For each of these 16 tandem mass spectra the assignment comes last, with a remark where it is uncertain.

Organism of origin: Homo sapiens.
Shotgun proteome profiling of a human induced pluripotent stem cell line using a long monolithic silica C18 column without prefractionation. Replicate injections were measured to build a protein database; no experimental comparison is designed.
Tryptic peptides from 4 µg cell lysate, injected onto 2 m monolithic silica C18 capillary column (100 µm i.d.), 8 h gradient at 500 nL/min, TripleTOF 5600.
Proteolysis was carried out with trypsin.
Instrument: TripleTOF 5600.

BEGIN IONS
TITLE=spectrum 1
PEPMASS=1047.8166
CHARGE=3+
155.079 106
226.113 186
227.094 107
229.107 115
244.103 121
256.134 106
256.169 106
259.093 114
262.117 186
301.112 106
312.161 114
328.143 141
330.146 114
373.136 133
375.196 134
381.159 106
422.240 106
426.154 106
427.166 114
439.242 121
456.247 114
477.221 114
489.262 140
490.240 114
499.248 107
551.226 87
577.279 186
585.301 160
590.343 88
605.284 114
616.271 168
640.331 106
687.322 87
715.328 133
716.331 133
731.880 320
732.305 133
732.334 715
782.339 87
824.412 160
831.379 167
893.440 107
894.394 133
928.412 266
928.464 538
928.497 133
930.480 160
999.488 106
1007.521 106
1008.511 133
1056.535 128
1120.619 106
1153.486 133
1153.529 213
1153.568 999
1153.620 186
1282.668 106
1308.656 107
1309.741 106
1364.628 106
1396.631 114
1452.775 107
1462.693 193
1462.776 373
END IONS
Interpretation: FNLEEVLQEWEAEQDGAPGAPVPMEEAR
P(correct): 0.90
Alternative assignments: n/a
Elemental formula: C137H205N35O48S; From protein: REST corepressor 2 (RCOR2, Q8IZ40); Organism: Homo sapiens
Peaks accounted for: b2-H2O 244.103; b2 262.117; int QDG 301.112; int EQD 373.136; b3 375.196; int PGAPV 422.240; y11²⁺ 577.279; b5-NH3 616.271; b6-NH3 715.328; y6 732.334; y8 928.464; y9 999.488; y11 1153.568; y14 1396.631

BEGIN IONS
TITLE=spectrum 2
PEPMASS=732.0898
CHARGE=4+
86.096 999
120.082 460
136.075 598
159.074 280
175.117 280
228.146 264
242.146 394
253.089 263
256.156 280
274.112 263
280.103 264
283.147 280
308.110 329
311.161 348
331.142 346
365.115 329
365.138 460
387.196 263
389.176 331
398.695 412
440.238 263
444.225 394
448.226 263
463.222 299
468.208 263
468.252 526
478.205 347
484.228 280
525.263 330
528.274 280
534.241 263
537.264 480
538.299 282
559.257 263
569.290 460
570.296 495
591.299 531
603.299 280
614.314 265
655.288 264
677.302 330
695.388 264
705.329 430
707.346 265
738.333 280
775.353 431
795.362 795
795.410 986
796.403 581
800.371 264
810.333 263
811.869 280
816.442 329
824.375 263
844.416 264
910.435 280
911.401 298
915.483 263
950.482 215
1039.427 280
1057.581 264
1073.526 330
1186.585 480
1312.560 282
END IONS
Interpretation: FC[Carbamidomethyl]GIINISVEGLHDVMTEDPETGTYK
P(correct): 0.90
Alternative assignments: n/a
Elemental formula: C127H197N31O44S2; From protein: Importin-11 (IPO11, Q9UI26); Organism: Homo sapiens
Peaks accounted for: immonium L/I 86.096; immonium F 120.082; immonium Y 136.075; b2 308.110; y4 468.252; b4 478.205; y5 569.290; b5 591.299; y12-NH3²⁺ 677.302; b6 705.329; y14²⁺ 811.869; y8 910.435

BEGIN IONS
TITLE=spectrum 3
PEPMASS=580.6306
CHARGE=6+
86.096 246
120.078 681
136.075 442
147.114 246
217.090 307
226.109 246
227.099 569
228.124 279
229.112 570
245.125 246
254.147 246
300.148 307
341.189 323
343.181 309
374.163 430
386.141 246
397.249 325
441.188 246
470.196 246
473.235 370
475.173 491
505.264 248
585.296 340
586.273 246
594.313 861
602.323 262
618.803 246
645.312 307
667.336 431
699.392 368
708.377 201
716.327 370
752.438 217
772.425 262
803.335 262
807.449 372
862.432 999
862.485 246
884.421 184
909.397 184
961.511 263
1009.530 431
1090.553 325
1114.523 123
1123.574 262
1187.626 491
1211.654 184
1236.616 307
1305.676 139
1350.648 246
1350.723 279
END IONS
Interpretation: LTRPGSSYFNLNPFEVLQIDPEVTDEEIKK
P(correct): 0.90
Alternative assignments: n/a
Elemental formula: C157H244N38O51; From protein: DnaJ homolog subfamily C member 8 (DNAJC8, O75937); Organism: Homo sapiens
Peaks accounted for: immonium L/I 86.096; immonium F 120.078; immonium Y 136.075; y1 147.114; b7-H2O²⁺ 341.189; int TDEE 475.173; b9²⁺ 505.264; y10-H2O²⁺ 585.296; y10²⁺ 594.313; b12-NH3²⁺ 667.336; b7 699.392; y12²⁺ 708.377; b8 862.432; y8 961.511; b9 1009.530; y9 1090.553; b10 1123.574; y10 1187.626; b11 1236.616; b24-H2O²⁺ 1350.723

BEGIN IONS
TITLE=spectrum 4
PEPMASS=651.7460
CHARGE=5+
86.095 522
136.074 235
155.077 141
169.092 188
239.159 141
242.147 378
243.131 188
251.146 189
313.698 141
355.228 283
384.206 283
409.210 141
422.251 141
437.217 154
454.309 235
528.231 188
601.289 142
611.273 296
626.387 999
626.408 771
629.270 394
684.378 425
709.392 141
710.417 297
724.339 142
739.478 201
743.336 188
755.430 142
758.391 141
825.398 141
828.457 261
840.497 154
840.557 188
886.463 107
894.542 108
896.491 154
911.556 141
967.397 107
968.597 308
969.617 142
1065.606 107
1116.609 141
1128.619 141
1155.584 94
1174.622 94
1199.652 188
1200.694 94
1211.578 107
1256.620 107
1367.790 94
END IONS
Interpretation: AAVLVQQWVSYADTELIPAAC[Carbamidomethyl]GATLPALGLR
P(correct): 0.90
Alternative assignments: n/a
Elemental formula: C147H236N38O43S; From protein: Valine--tRNA ligase (VARS1, P26640); Organism: Homo sapiens
Peaks accounted for: immonium L/I 86.095; immonium Y 136.074; b3 242.147; int EL 243.131; y6²⁺ 313.698; b4 355.228; b5 454.309; y6 626.408; y14²⁺ 684.378; b7 710.417; y7 739.478; y9-NH3 894.542; b8 896.491; y9 911.556; y10 968.597; y11 1128.619; y12 1199.652

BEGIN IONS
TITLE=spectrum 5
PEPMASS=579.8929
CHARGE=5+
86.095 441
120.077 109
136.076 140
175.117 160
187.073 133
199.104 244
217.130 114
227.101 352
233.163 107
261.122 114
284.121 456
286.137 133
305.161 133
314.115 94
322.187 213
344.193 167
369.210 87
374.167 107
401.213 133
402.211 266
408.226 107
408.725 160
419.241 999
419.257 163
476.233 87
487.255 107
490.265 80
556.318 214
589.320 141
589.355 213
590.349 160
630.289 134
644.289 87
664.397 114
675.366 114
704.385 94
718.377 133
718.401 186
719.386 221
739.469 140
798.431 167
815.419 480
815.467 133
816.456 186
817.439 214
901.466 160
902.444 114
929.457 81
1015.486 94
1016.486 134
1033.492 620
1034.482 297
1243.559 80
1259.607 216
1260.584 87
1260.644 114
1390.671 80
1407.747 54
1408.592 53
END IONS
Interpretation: VPYPVFESNPEFLYVEGLPEGIPFR
P(correct): 0.90
Alternative assignments: n/a
Elemental formula: C140H199N29O38; From protein: General transcription factor II-I (GTF2I, P78347); Organism: Homo sapiens
Peaks accounted for: immonium L/I 86.095; immonium Y 136.076; y1 175.117; y2-NH3 305.161; y2 322.187; y3-NH3 402.211; y7²⁺ 408.226; y3 419.241; int PEFL 487.255; b5 556.318; y5 589.355; y6 718.377; b9-H2O 1015.486; b9-NH3 1016.486; b9 1033.492; b11 1259.607

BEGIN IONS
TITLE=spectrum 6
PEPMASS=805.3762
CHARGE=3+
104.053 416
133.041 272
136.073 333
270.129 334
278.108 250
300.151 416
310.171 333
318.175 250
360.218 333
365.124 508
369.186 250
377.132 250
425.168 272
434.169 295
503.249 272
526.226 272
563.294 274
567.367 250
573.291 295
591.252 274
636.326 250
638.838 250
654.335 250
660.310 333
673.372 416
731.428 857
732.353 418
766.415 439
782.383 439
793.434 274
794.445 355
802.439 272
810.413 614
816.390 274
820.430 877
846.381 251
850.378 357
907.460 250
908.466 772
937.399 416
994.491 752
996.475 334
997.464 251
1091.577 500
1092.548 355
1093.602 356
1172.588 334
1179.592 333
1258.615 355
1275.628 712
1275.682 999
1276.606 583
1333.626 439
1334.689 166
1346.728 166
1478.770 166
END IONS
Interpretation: C[Carbamidomethyl]GFLLWC[Carbamidomethyl]MAPSPSNGAELLYK
P(correct): 0.90
Alternative assignments: n/a
Elemental formula: C109H164N26O30S3; From protein: Receptor expression-enhancing protein 5 (REEP5, Q00765); Organism: Homo sapiens
Peaks accounted for: immonium M 104.053; a1 133.041; immonium Y 136.073; y2 310.171; b3 365.124; b5-H2O 573.291; y7 793.434; b7 937.399; y10 1091.577; y12-NH3 1258.615; y12 1275.682

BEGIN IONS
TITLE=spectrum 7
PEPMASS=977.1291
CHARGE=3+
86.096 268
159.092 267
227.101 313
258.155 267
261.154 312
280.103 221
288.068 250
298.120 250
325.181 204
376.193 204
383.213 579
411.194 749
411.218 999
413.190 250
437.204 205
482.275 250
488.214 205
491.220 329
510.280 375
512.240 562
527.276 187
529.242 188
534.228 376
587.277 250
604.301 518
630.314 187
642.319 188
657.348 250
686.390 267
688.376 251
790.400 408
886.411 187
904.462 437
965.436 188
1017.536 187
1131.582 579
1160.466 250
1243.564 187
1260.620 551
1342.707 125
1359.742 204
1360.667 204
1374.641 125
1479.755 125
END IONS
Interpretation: [Gln->pyro-Glu]-QWIVFDGDVDPEWVENLNSVLDDNK
P(correct): 0.90
Alternative assignments: n/a
Elemental formula: C132H189N31O45; From protein: Cytoplasmic dynein 1 heavy chain 1 (DYNC1H1, Q14204); Organism: Homo sapiens
Peaks accounted for: immonium L/I 86.096; immonium W 159.092; y2 261.154; b2-H2O 280.103; b2 298.120; y3 376.193; a3 383.213; int PEW 413.190; y4 491.220; b4 510.280; y5-NH3 587.277; y5 604.301; b5 657.348; y7 790.400; y8 904.462; y9 1017.536; y10 1131.582; y11-NH3 1243.564; y11 1260.620

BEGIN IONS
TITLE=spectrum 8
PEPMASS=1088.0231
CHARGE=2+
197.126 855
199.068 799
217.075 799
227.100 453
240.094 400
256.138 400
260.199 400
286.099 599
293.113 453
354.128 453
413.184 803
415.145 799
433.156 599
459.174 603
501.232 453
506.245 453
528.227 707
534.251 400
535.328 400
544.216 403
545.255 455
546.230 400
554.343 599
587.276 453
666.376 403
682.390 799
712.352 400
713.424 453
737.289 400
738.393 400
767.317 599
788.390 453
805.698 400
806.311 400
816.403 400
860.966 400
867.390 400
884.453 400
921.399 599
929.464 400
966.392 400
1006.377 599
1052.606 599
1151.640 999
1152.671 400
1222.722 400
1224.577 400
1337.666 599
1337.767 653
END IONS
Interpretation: TDSEIYEDAVELQQFFIK
P(correct): 0.90
Alternative assignments: n/a
Elemental formula: C99H147N21O34; From protein: Protein polybromo-1 (PBRM1, Q86U86); Organism: Homo sapiens
Peaks accounted for: b2-H2O 199.068; y2 260.199; b3-H2O 286.099; b4-H2O 415.145; b4 433.156; b5-H2O 528.227; b5 546.230; y4 554.343; y5 682.390; y9 1151.640

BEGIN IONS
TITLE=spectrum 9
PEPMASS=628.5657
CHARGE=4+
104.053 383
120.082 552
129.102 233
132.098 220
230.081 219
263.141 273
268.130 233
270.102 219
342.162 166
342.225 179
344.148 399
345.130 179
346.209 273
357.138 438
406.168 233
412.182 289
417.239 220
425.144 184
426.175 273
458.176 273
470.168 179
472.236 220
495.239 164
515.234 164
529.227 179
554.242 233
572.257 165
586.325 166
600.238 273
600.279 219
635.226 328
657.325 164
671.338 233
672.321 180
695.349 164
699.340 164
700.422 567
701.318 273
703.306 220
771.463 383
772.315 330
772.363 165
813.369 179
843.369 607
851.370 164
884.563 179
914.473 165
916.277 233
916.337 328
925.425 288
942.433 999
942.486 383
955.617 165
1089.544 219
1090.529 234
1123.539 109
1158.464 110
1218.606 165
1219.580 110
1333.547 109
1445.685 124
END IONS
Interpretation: YC[Carbamidomethyl]TFNDDIQGTAAVALAGLLAAQK
P(correct): 0.90
Alternative assignments: n/a
Elemental formula: C110H175N29O36S; From protein: NAD-dependent malic enzyme, mitochondrial (ME2, P23368); Organism: Homo sapiens
Peaks accounted for: immonium F 120.082; y1-H2O 129.102; y3 346.209; y4 417.239; b3 425.144; y7 700.422; y8 771.463; y9 884.563

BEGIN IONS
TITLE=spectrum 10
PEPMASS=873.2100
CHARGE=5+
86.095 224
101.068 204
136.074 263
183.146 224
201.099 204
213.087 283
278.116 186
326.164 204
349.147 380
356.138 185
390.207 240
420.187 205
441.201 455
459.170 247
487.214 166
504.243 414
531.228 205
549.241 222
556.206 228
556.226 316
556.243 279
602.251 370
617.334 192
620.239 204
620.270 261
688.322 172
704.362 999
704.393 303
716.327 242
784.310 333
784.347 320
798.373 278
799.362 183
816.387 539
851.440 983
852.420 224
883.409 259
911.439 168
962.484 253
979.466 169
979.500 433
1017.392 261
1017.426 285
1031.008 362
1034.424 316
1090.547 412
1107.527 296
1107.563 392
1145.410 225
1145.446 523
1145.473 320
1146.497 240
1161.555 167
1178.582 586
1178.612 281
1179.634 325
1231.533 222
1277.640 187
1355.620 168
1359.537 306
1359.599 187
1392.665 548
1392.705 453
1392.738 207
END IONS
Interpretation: EAAYNAITLPEEFHDFDQPLPDLDDIDVAQQFSLNQSR
P(correct): 0.90
Alternative assignments: n/a
Elemental formula: C193H285N49O67; From protein: Double-strand-break repair protein rad21 homolog (RAD21, O60216); Organism: Homo sapiens
Peaks accounted for: immonium L/I 86.095; immonium Y 136.074; int PD 213.087; int YN 278.116; y3 390.207; int AAYN 420.187; int PDLD 441.201; int DLDD 459.170; y4 504.243; b5-H2O 531.228; b5 549.241; int PDLDD 556.226; b6-H2O 602.251; y5 617.334; b6 620.270; y12-NH3²⁺ 688.322; y6 704.362; b7-NH3 716.327; b8-H2O 816.387; y7 851.440; y8-NH3 962.484; y8 979.500; y18²⁺ 1031.008; y9-NH3 1090.547; y9 1107.563; y10-NH3 1161.555; y10 1178.582; y11 1277.640; y12 1392.705

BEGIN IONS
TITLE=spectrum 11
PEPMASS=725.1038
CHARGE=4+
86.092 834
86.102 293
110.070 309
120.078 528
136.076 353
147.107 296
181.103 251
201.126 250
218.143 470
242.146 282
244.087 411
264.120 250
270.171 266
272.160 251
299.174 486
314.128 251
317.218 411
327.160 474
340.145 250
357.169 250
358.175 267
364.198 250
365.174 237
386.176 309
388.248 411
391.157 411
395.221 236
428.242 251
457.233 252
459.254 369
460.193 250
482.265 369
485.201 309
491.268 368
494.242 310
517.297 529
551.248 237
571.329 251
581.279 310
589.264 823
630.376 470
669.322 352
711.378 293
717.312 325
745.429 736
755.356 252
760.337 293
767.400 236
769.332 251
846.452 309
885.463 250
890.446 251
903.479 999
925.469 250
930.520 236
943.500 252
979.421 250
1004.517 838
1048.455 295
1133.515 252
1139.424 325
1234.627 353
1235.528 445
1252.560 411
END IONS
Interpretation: FDPTQFQDC[Carbamidomethyl]IIQGLTETGTDLEAVAK
P(correct): 0.90
Alternative assignments: n/a
Elemental formula: C126H197N31O45S; From protein: eIF5-mimic protein 2 (BZW1, Q7L1Q6); Organism: Homo sapiens
Peaks accounted for: immonium F 120.078; y2-NH3 201.126; int GLT 272.160; y3 317.218; y7-H2O²⁺ 364.198; y4 388.248; int FQD 391.157; y5 517.297; b5 589.264; y6 630.376; y8 846.452; y9-H2O 885.463; y9 903.479; b8 979.421; y10 1004.517; b9 1139.424; y12 1234.627; b10-NH3 1235.528

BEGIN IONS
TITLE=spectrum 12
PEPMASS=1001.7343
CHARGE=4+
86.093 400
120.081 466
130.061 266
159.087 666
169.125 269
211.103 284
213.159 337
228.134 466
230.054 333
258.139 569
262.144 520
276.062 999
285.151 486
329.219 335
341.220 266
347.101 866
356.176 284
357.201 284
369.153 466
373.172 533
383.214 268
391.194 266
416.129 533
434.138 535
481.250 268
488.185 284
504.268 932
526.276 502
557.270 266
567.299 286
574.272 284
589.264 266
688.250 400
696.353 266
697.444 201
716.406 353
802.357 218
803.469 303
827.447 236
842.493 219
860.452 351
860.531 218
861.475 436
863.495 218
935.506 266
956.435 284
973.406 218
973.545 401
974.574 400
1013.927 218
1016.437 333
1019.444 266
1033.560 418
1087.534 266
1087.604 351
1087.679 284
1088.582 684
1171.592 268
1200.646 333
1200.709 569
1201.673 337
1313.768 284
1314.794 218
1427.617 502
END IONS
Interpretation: C[Carbamidomethyl]DASPVTNNTIQFHC[Carbamidomethyl]DPSFWAQNIINLGSLVIEDK
P(correct): 0.90
Alternative assignments: n/a
Elemental formula: C175H267N47O57S2; From protein: Transcription intermediary factor 1-alpha (TRIM24, O15164); Organism: Homo sapiens
Peaks accounted for: immonium F 120.081; y2 262.144; b2 276.062; int NII 341.220; b3 347.101; y3-H2O 373.172; b4-H2O 416.129; b4 434.138; y4 504.268; int IQFH 526.276; y6 716.406; y9 973.545; b18-H2O²⁺ 1013.927; y10 1087.604; y12 1313.768

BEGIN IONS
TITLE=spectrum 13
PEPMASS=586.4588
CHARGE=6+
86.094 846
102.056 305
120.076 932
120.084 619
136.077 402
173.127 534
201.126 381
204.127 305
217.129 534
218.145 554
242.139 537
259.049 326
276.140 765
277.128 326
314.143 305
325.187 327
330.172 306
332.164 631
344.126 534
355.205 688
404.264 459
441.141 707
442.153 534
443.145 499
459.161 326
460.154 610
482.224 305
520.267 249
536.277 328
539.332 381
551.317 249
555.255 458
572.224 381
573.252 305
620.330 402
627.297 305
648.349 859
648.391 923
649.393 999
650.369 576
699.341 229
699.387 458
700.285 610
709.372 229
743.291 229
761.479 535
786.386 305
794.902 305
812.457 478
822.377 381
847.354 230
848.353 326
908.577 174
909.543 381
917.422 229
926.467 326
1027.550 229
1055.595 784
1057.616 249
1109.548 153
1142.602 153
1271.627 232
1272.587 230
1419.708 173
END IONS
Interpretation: FQSSAVMALQEASEAYLVGLFEDTNLC[Carbamidomethyl]AIHAK
P(correct): 0.60
Alternative assignments: n/a
Peaks accounted for: immonium L/I 86.094; immonium E 102.056; immonium F 120.084; immonium Y 136.077; y2-NH3 201.126; b2 276.140; y3 355.205; y5 539.332; y11-H2O²⁺ 627.297; y14-NH3²⁺ 786.386; y14²⁺ 794.902; y7 812.457; b8 822.377; y9 1027.550; y11 1271.627

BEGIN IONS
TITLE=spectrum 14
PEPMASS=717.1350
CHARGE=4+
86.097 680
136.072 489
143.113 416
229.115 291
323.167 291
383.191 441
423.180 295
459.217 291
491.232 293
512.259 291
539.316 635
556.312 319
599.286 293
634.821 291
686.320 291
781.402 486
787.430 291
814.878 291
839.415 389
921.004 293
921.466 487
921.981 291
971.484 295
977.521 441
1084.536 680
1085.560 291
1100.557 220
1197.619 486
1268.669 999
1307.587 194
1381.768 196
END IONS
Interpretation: EEGILGSILLPSFQIALLTSEDHINR
P(correct): 0.60
Alternative assignments: n/a
Peaks accounted for: immonium L/I 86.097; y6-H2O²⁺ 383.191; y4 539.316; y11²⁺ 634.821; b8-H2O 781.402; y17²⁺ 977.521; y9 1084.536; y10 1197.619; y11 1268.669; y12 1381.768

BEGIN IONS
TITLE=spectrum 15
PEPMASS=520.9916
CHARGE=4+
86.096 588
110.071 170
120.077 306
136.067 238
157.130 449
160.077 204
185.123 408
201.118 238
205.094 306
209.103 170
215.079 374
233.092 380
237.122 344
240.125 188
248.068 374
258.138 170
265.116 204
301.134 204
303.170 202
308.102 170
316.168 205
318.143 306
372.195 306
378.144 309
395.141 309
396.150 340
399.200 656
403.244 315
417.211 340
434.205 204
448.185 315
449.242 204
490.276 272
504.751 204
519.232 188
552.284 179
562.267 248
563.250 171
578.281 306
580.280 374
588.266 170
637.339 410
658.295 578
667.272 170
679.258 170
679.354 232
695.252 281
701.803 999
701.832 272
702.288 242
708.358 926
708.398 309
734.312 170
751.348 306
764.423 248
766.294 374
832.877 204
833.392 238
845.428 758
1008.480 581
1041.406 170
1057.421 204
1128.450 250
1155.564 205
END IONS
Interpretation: AIMTYVSC[Carbamidomethyl]YYHAFAGAQK
P(correct): 0.90
Alternative assignments: n/a
Elemental formula: C95H137N23O26S2; From protein: Isoform 2 of Alpha-actinin-2 (ACTN2, P35609-2); Organism: Homo sapiens
Peaks accounted for: immonium L/I 86.096; immonium H 110.071; b3 316.168; b4-H2O 399.200; b4 417.211; int YHAF 519.232; a5 552.284; b5-H2O 562.267; y10²⁺ 578.281; b5 580.280; y11²⁺ 658.295; b6 679.354; y12²⁺ 701.803; y13²⁺ 751.348; y14²⁺ 832.877; y10 1155.564

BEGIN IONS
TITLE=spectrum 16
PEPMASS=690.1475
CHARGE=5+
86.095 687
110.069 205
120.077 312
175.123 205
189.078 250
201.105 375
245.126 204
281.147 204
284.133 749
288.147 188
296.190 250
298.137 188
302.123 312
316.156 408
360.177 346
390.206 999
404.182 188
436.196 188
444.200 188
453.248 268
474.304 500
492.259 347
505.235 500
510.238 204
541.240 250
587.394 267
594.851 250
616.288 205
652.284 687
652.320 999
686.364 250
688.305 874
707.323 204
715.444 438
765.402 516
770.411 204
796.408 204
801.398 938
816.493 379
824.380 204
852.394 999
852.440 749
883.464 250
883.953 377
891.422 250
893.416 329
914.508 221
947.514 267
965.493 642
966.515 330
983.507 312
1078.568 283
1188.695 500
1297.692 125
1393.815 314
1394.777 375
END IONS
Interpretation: SGSISYTELQQALSQMGYNLSPQFTQLLVSR
P(correct): 0.60
Alternative assignments: n/a
Peaks accounted for: immonium L/I 86.095; y1 175.123; y2-NH3 245.126; y4 474.304; y5 587.394; y10²⁺ 594.851; y6 715.444; y7 816.493; y10 1188.695